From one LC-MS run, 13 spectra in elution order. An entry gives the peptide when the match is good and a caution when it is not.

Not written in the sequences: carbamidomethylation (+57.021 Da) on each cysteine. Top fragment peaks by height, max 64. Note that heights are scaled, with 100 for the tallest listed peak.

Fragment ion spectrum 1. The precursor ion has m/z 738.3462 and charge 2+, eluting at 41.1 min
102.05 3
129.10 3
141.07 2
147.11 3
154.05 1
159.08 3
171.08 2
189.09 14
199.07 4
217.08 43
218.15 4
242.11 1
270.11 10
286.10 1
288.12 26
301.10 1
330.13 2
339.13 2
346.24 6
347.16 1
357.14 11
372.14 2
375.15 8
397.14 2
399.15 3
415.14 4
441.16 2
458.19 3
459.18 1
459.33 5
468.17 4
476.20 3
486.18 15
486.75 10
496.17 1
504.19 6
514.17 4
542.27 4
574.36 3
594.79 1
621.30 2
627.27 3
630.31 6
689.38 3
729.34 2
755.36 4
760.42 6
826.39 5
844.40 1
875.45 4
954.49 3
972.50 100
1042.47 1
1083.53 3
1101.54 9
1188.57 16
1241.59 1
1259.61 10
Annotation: no assignments
Suggested sequence: none found
Precursor neutral mass: 1474.678 Da

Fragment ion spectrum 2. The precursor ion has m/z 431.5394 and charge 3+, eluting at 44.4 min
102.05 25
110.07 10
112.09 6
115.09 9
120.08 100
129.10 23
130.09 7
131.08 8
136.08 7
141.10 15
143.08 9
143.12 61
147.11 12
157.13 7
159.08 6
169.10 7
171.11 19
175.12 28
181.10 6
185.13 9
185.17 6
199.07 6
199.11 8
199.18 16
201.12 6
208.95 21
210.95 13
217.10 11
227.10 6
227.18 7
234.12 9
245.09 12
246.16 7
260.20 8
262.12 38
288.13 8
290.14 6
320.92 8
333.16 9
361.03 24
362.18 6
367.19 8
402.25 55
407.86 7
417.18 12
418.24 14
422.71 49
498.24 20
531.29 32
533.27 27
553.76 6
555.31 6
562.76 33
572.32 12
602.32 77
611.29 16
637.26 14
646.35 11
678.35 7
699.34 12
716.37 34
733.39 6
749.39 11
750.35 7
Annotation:
175.12 → y1
498.24 → y7++
562.76 → y8++
611.29 → y9++
407.86 → y9+++
169.10 → b2
553.76 → y8-H2O++
141.10 → a2
102.05 → imm E
112.09 → imm R-NH3
120.08 → imm F
Suggested sequence: APECFEVERR (confidence 70%)
Precursor neutral mass: 1291.596 Da

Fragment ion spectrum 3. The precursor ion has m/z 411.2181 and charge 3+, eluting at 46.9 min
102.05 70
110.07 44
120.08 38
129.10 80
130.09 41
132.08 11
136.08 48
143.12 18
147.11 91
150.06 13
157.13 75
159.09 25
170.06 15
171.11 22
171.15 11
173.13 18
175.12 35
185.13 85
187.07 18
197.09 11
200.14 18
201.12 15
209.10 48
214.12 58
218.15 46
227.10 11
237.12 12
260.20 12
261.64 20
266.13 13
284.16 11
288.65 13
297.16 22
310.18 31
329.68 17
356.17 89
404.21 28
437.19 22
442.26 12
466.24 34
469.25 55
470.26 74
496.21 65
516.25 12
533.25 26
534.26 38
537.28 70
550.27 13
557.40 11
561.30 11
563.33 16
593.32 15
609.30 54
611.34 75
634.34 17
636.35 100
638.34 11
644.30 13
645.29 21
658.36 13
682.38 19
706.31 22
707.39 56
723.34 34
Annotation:
147.11 → y1
310.18 → y2
611.34 → y5
682.38 → y6
437.19 → b4
550.27 → b5
129.10 → y1-H2O
130.09 → y1-NH3
593.32 → y5-H2O
533.25 → b5-NH3
110.07 → imm H
136.08 → imm Y
Suggested sequence: GQHNLASLTYK (confidence 85%)
Chemical formula: C54H86N16O17
Bond coverage: 5 of 10
Precursor neutral mass: 1230.632 Da
Order not fixed by the main ion series: G1-N4, S7-T9

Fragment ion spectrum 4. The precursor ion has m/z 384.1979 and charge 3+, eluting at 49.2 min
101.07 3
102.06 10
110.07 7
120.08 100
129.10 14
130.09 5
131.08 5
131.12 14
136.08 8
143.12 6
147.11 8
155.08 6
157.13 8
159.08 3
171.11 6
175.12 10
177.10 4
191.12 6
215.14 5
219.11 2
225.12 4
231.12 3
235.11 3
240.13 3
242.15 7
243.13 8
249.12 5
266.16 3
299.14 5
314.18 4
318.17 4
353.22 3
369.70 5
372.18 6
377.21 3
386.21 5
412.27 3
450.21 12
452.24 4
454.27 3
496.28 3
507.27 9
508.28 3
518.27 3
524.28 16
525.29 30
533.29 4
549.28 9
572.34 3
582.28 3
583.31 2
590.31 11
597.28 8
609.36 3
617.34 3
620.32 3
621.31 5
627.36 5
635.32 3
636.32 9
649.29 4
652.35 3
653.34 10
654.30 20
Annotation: no assignments
Suggested sequence: no confident match
Precursor neutral mass: 1149.572 Da

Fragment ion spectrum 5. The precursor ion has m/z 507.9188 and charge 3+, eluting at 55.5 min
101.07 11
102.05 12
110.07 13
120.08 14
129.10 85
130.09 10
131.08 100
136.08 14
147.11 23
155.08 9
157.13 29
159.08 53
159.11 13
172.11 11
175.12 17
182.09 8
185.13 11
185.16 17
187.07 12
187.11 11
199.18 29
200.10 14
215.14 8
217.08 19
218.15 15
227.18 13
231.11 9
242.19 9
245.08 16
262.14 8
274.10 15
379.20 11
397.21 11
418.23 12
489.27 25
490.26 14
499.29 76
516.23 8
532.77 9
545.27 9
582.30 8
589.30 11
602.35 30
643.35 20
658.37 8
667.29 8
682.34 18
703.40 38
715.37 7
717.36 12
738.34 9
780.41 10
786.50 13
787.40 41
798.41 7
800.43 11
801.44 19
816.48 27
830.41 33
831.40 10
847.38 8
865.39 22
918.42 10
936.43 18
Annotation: no assignments
Suggested sequence: none found
Precursor neutral mass: 1520.735 Da
Seems to contain ions of: QALTLAAEAK (2+), giving y1 147.11, b2 200.10, y2 218.15, y4 418.23, y5 489.27, y6 602.35, y7 703.40, y8 816.48

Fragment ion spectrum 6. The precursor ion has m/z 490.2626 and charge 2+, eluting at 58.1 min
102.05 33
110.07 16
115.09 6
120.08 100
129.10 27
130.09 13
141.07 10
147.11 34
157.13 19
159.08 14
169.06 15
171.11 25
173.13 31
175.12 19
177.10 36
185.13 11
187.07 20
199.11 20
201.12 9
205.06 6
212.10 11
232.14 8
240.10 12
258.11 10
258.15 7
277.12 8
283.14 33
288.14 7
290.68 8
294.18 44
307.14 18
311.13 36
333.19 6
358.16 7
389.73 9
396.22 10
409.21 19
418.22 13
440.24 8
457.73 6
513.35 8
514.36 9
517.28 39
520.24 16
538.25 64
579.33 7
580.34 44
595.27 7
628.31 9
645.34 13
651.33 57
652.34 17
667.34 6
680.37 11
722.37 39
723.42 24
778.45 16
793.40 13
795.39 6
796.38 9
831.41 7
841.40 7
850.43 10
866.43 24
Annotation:
175.12 → y1
333.19 → y3
579.33 → y5
680.37 → y6
866.43 → y8
171.11 → b2
102.05 → imm E
120.08 → imm F
Suggested sequence: IGETFVASR (confidence 85%)
Chemical formula: C43H70N12O14
Bond coverage: 6 of 8
Precursor neutral mass: 978.511 Da
Order not fixed by the main ion series: F5-V6, A7-S8
Probable second peptide in the scan: EGAAIEDFK (2+), giving y1 147.11, b2 187.07, b3 258.11, y2 294.18, y3 409.21, y4 538.25, y5 651.33, y6 722.37, y8 850.43

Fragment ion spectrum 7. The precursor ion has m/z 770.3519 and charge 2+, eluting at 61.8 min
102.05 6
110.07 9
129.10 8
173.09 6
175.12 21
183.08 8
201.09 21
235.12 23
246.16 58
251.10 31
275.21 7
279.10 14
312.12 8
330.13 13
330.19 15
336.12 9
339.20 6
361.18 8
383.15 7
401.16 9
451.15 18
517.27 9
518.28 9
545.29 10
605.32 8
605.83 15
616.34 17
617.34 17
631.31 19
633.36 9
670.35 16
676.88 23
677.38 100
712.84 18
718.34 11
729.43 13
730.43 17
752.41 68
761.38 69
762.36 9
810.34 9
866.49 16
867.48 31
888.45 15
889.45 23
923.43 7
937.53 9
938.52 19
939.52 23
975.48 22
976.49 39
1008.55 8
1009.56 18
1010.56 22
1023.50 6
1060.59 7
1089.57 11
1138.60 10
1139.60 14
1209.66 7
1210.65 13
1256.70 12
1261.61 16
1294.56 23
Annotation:
175.12 → y1
246.16 → y2
361.18 → y3
718.34 → y6
888.45 → y8
975.48 → y9
279.10 → b2
336.12 → b3
451.15 → b4
251.10 → a2
889.45 → y8 isotope
976.49 → y9 isotope
Suggested sequence: DYGDLSGLNKDDAR with an M+1 precursor (confidence 90%)
Chemical formula: C63H99N19O26
Bond coverage: 9 of 13
Precursor neutral mass: 1538.689 Da (M+1 peak)
Order not fixed by the main ion series: D1-Y2, G7-L8, N9-D11
Probable second peptide in the scan: EAEAEAAHIVAAAER (2+), giving b2 201.09, b3 330.13, b4 401.16, y5 517.27, y6 616.34, y7 729.43, y8 866.49, y10 1008.55

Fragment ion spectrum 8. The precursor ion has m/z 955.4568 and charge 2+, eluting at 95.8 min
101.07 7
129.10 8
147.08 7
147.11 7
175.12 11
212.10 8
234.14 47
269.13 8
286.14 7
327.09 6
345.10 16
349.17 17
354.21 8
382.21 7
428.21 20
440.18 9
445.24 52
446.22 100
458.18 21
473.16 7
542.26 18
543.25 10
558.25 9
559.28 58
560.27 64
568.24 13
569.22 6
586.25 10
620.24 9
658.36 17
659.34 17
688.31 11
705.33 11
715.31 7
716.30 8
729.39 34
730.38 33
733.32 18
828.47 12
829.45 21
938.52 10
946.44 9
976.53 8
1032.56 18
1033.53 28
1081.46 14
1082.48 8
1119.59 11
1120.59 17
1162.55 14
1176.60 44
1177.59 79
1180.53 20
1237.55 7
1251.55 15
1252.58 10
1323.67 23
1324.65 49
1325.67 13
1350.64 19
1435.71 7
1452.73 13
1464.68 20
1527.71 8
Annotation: no assignments
Suggested sequence: unknown
Precursor neutral mass: 1908.899 Da
Seems to contain ions of: IGDGDQFGSGFVAVNPNSK (2+), giving y1 147.11, y2 234.14, b3 286.14, y4 445.24, y5 559.28, b6 586.25, y6 658.36, y7 729.39, b7 733.32, b11 1081.46, y11 1119.59, y12 1176.60, b12 1180.53, y13 1323.67, b14 1350.64, b15 1464.68

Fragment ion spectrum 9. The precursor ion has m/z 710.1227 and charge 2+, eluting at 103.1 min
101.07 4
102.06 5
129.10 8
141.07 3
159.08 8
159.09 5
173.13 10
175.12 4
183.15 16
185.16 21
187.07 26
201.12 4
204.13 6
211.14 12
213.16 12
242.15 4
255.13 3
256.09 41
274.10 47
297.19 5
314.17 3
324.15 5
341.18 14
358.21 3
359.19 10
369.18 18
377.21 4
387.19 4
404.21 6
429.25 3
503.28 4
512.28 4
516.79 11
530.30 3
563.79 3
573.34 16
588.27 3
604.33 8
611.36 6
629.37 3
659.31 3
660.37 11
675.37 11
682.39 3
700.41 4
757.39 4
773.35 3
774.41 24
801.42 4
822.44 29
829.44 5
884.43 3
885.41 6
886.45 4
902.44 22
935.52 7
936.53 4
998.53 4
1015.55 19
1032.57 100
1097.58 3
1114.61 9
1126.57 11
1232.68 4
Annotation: no assignments
Suggested sequence: none found
Precursor neutral mass: 1418.231 Da
Seems to contain ions of: GESLPIFATVAEGK (2+), giving b2 187.07, y2 204.13, b3 274.10, b4 387.19, y4 404.21, y5 503.28, y6 604.33, y7 675.37, y8 822.44, y9 935.52, b10 1015.55, y10 1032.57, y12 1232.68

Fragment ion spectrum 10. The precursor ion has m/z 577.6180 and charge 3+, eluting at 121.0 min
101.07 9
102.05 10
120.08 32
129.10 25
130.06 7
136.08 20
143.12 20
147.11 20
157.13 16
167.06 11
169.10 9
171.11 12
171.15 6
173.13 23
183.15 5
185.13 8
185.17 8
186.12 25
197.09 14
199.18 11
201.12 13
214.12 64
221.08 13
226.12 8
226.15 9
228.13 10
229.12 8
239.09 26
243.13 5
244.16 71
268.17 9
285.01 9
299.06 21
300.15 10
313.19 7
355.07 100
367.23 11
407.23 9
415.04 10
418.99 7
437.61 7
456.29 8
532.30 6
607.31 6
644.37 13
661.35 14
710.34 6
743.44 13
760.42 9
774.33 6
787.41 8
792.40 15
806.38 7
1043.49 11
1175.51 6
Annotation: no assignments
Suggested sequence: no reliable match
Precursor neutral mass: 1729.832 Da

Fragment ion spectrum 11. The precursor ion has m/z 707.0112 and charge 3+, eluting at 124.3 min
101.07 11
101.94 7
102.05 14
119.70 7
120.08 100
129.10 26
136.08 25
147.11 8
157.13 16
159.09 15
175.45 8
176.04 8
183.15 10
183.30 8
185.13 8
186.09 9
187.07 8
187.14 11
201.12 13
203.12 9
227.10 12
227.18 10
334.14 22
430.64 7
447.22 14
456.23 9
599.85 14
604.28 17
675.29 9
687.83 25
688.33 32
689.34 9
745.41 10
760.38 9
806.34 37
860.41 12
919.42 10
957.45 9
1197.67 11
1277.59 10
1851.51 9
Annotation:
604.28 → y5
806.34 → y7
919.42 → y8
1277.59 → y11
687.83 → y12++
187.07 → b2
334.14 → b3
447.22 → b4
157.13 → int(LA-CO)
185.13 → int(LA)
186.09 → int(AN)
201.12 → int(IS)
227.18 → int(IL)
456.23 → int(NPPF)
102.05 → imm E
120.08 → imm F
159.09 → imm W
688.33 → y12++ isotope
Suggested sequence: ADFILANPPFNISDWGGER (confidence 90%)
Chemical formula: C97H139N25O29
Bond coverage: 8 of 18
Precursor neutral mass: 2118.012 Da
Order not fixed by the main ion series: A1-D2, L5-N7, P9-N11, S13-D14, W15-R19

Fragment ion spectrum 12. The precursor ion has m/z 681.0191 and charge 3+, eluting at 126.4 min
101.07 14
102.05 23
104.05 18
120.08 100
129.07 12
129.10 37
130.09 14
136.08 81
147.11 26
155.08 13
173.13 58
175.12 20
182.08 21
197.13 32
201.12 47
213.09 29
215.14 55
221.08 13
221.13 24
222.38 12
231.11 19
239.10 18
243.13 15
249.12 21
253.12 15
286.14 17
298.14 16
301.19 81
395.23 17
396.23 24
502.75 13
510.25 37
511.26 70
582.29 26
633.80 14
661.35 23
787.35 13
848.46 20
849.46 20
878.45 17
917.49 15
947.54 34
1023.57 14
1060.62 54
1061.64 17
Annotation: no assignments
Suggested sequence: unassigned
Precursor neutral mass: 2040.035 Da

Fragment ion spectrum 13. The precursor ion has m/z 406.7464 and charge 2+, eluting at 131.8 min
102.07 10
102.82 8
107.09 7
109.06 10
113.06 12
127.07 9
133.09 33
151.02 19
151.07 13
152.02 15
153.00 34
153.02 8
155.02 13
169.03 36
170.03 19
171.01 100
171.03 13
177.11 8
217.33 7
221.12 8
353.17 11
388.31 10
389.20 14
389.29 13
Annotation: no assignments
Suggested sequence: not identified
Precursor neutral mass: 811.478 Da

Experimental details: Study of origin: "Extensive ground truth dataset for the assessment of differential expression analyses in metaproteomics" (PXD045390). The digest was prepared with trypsin. MS/MS on Orbitrap Exploris 480, fragmentation by HCD.